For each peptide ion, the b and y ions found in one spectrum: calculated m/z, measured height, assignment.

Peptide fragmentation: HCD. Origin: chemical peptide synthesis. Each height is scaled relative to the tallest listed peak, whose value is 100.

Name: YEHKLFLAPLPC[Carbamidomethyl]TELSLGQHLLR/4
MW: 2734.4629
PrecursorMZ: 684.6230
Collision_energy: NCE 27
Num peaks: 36
175.119 2 y1
288.203 2 y2
293.113 2 b2
401.287 1 y3
430.172 1 b3
466.255 5 b7^2
501.774 18 b8^2
508.605 49 y13^3
518.817 2 y9^2
538.346 3 y4
546.299 1 y14^3
550.300 22 b9^2
578.650 16 y15^3
583.338 1 y10^2
602.329 5 y16^3
606.842 25 b10^2
633.862 4 y11^2
671.351 3 b5
713.877 5 y12^2
723.426 9 y6
735.384 2 b12^2
762.404 100 y13^2
815.126 1 y21^3
818.420 3 b6
818.946 7 y14^2
836.510 3 y7
850.429 2 b14^2
867.472 25 y15^2
902.991 4 y16^2
923.542 6 y8
931.504 4 b7
1002.541 17 b8
1036.626 2 y9
1165.669 1 y10
1212.678 8 b10
1266.716 2 y11

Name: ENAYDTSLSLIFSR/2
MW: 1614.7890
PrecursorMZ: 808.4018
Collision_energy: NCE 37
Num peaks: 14
175.119 28 y1
244.093 55 b2
262.151 14 y2
315.130 32 b3
409.219 40 y3
522.303 23 y4
635.388 20 y5
722.420 59 y6
835.504 36 y7
922.536 60 y8
1023.583 83 y9
1138.610 100 y10
1301.674 46 y11
1372.711 20 y12

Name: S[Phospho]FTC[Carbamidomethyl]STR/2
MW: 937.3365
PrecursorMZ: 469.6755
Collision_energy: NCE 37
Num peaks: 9
175.119 50 y1
262.118 3 y4^2
276.167 23 y2
312.642 3 y5^2
315.074 3 b2
363.199 100 y3
523.229 77 y4
624.277 37 y5
771.345 5 y6

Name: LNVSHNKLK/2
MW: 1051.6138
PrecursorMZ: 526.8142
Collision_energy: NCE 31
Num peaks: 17
147.113 27 y1
228.134 100 b2
260.197 13 y2
276.150 16 b5^2
320.200 9 y5^2
327.203 13 b3
413.251 27 y7^2
453.761 8 b8^2
470.272 53 y8^2
502.335 13 y4
639.394 28 y5
665.337 11 b6
726.426 79 y6
793.432 26 b7
825.494 46 y7
906.516 15 b8
939.537 24 y8

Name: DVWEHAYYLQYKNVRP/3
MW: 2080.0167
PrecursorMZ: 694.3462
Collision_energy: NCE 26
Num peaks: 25
116.071 9 y1
215.103 12 b2
272.172 3 y2
307.193 3 y5^2
388.724 9 y6^2
401.182 14 b3
452.754 7 y7^2
485.283 18 y4
509.296 9 y8^2
530.225 8 b4
532.727 5 b8^2
590.827 7 y9^2
613.378 17 y5
653.299 4 b10^2
667.283 9 b5
672.359 20 y10^2
707.878 43 y11^2
738.321 8 b6
776.407 100 y12^2
840.928 58 y13^2
901.384 8 b7
904.500 11 y7
933.968 49 y14^2
1064.447 16 b8
1177.531 7 b9

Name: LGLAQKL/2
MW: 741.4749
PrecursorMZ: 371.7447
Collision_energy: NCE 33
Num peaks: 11
132.102 14 y1
171.113 63 b2
260.197 100 y2
284.197 8 b3
286.692 2 y5^2
355.234 3 b4
388.255 16 y3
459.293 47 y4
572.377 14 y5
611.388 5 b6
629.398 63 y6

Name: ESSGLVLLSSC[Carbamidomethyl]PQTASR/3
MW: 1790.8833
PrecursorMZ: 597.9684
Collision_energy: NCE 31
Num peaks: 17
175.119 26 y1
217.082 11 b2
262.151 13 y2
330.177 12 y6^2
361.135 4 b4
410.193 4 y7^2
434.236 9 y4
474.219 11 b5
562.294 6 y5
573.288 16 b6
659.347 100 y6
686.372 17 b7
799.456 5 b8
819.378 15 y7
973.520 12 b10
993.442 30 y9
1106.526 7 y10

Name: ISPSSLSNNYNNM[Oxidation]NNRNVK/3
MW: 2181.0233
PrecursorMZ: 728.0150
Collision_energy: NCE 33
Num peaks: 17
147.113 16 y1
201.123 38 b2
246.181 4 y2
360.224 4 y3
385.208 11 b4
472.240 5 b5
641.802 4 y10^2
698.823 13 y11^2
755.844 24 y12^2
799.360 84 y13^2
855.902 29 y14^2
899.418 72 y15^2
942.935 100 y16^2
991.461 43 y17^2
1005.489 11 y8
1034.977 13 y18^2
1119.532 14 y9

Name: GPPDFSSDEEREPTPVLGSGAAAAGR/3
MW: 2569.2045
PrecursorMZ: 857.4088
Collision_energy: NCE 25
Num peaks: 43
155.081 30 b2
175.119 2 y1
252.134 3 b3
303.178 2 y3
367.161 7 b4
374.215 2 y4
415.728 2 y10^2
445.252 3 y5
513.788 33 y12^2
514.230 14 b5
516.289 2 y6
573.310 8 y7
601.262 5 b6
612.838 6 y14^2
660.342 8 y8
673.778 4 b12^2
717.364 39 y9
722.305 3 b13^2
755.410 5 y16^2
772.829 22 b14^2
803.321 4 b8
819.932 7 y17^2
821.355 4 b15^2
830.448 25 y10
870.889 24 b16^2
884.453 9 y18^2
927.431 23 b17^2
929.516 4 y11
941.966 8 y19^2
955.942 5 b18^2
985.482 20 y20^2
999.458 3 b19^2
1026.569 23 y12
1028.998 43 y21^2
1063.487 2 b21^2
1102.533 20 y22^2
1134.524 2 b23^2
1160.046 15 y23^2
1208.572 100 y24^2
1217.507 2 b11
1224.670 2 y14
1346.550 4 b12
1544.650 9 b14

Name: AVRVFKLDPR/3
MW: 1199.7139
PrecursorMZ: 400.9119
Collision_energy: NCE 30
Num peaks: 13
171.113 2 b2
175.119 10 y1
272.172 100 y2
327.214 6 b3
351.227 1 b6^2
387.199 2 y3
407.769 6 b7^2
426.282 5 b4
465.282 15 b8^2
500.283 4 y4
573.351 16 b5
628.378 1 y5
701.446 9 b6